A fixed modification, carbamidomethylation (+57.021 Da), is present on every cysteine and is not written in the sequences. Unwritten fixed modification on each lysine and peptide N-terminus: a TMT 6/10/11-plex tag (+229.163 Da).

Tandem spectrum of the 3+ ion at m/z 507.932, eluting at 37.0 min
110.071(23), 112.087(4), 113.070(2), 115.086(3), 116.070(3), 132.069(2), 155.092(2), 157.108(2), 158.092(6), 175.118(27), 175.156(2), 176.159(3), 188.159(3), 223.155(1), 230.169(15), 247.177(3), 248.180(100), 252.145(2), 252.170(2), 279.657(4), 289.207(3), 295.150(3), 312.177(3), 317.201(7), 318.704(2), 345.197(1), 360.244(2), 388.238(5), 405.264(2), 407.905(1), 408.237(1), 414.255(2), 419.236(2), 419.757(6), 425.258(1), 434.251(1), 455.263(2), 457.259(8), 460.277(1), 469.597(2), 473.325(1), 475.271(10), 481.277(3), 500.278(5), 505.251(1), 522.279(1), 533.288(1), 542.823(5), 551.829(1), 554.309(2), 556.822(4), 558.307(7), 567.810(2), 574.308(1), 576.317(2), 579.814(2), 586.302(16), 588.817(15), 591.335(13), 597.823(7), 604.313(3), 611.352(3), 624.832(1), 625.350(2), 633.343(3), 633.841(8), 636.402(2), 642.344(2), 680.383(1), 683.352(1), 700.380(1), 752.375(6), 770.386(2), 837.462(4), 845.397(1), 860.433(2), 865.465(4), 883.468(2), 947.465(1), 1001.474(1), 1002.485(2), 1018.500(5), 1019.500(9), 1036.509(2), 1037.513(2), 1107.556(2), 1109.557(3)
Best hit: unassigned
Neutral mass: 1520.774 Da

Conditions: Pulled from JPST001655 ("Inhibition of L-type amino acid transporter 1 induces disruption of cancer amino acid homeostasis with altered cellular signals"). Sample species: Homo sapiens. The sample: material: biliary tract cancer cells; strain: KKU-213; time: 30 min; extract: Fe(III)-IMAC phosphopeptide enrichment. The digesting enzyme was trypsin. Spectra from Q Exactive.